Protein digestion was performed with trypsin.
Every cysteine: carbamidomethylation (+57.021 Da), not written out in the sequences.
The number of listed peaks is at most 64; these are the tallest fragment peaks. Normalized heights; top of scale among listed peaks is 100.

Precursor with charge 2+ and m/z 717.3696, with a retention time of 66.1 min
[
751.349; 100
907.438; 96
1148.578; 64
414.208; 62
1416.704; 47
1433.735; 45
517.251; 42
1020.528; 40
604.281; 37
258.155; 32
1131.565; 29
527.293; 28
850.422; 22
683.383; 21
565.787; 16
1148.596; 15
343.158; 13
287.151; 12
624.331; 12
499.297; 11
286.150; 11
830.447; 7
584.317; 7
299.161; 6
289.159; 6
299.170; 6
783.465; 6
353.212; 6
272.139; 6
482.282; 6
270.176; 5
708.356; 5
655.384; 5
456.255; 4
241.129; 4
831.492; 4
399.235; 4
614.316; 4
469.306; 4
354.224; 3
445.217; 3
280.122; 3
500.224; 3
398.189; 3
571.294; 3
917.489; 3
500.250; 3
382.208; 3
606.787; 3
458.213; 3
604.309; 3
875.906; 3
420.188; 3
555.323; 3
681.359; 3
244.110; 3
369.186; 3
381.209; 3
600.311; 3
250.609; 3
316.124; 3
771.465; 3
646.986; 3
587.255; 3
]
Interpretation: WVQLGVFSPMNR
Posterior probability: 0.99
Mods: none; Molecular formula: C66H100N18O16S; Calculated mass: 1432.7285 Da; Mass error: -2.7 ppm; Share of listed intensity explained: 68%; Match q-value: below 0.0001; Measured neutral mass: 1432.725 Da; Order not shown by the fragments: P9-M10, N11-R12
Labelled peaks:
* 258.155 = a2
* 272.139 = y2-NH3
* 286.150 = b2
* 289.159 = y2
* 299.170 = internal-QLG
* 414.208 = b3
* 445.217 = y8-H2O^2
* 499.297 = a4
* 500.224 = y4-NH3
* 517.251 = y4
* 527.293 = b4
* 565.787 = y10-H2O^2
* 584.317 = b5
* 587.255 = y5-NH3
* 604.281 = y5
* 624.331 = y11^2
* 655.384 = a6
* 683.383 = b6
* 708.356 = precursor-H2O^2
* 751.349 = y6
* 830.447 = b7
* 850.422 = y7
* 907.438 = y8
* 917.489 = b8
* 1020.528 = y9
* 1131.565 = y10-NH3
* 1148.596 = y10